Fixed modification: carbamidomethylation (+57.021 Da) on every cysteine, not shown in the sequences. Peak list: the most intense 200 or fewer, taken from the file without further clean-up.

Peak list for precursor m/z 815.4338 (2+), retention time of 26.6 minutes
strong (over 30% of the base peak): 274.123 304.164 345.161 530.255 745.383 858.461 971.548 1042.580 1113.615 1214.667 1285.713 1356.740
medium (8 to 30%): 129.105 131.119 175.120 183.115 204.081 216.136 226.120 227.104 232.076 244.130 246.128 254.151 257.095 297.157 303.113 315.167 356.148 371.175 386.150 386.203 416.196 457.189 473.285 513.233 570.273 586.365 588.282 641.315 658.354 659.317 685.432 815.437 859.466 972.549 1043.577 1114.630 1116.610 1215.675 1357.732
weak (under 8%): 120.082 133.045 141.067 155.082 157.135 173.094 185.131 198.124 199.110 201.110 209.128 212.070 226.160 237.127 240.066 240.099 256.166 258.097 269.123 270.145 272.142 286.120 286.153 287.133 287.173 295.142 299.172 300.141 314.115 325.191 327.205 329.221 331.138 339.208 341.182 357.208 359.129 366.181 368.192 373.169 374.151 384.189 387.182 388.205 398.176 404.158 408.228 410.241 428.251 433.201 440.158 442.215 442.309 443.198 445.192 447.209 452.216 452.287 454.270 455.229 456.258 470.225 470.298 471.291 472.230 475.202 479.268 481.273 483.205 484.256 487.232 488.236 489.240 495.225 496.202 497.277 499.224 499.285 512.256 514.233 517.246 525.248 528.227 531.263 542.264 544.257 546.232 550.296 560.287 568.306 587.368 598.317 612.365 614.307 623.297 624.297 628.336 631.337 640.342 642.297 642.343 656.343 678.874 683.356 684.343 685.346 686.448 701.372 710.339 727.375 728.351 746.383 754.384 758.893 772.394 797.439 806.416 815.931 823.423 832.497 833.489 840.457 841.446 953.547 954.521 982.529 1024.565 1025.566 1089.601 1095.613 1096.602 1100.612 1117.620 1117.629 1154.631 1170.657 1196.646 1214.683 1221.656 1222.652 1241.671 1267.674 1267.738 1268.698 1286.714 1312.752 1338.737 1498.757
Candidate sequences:
1. LCAATAAILSKPEER (99%)
Modified residues: only the fixed ones | Calculated mass: 1628.8556 Da | Precursor error: -1.6 ppm | Share of listed intensity explained: 70% | Bond coverage: 14 of 14 | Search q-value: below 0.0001 | Protein's organism: Oryctolagus cuniculus | Order taken from the database: none
Assigned peaks:
mz,ion
175.12,y1
304.16,y2
433.20,y3
530.26,y4
658.35,y5
745.38,y6
858.46,y7
971.55,y8
1042.58,y9
1113.62,y10
1214.67,y11
1285.71,y12
1356.74,y13
678.87,y13++
758.89,y14++
274.12,b2
345.16,b3
416.20,b4
517.25,b5
588.28,b6
659.32,b7
772.39,b8
1100.61,b11
286.15,y2-H2O
287.13,y2-NH3
513.23,y4-NH3
640.34,y5-H2O
727.38,y6-H2O
728.35,y6-NH3
840.46,y7-H2O
841.45,y7-NH3
953.55,y8-H2O
1024.57,y9-H2O
1025.57,y9-NH3
1095.61,y10-H2O
1096.60,y10-NH3
1196.65,y11-H2O
1267.67,y12-H2O
1268.70,y12-NH3
1338.74,y13-H2O
1498.76,y14-H2O
499.22,b5-H2O
570.27,b6-H2O
641.32,b7-H2O
754.38,b8-H2O
954.52,b10-H2O
246.13,a2
560.29,a6
806.42,parent-H2O++
815.44,parent++
155.08,internal AT-H2O
173.09,internal AT
198.12,internal SK-H2O
204.08,internal CA-CO
216.14,internal SK
226.12,internal AAT-H2O
227.10,internal PE
232.08,internal CA
244.13,internal AAT
256.17,internal AAI
303.11,internal CAA
315.17,internal AATA
356.15,internal PEE
404.16,internal CAAT
514.23,y4-NH3 isotope
531.26,y4 isotope
746.38,y6 isotope
815.93,parent++ isotope
859.47,y7 isotope
972.55,y8 isotope
1043.58,y9 isotope
1215.68,y11 isotope
1286.71,y12 isotope
1357.73,y13 isotope

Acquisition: Sampled organism(s): Oryctolagus cuniculus cuniculus. Sample conditions: strain: paternal line R; material: spermatozoa. The enzyme used for digestion was trypsin. Recorded on TripleTOF 5600.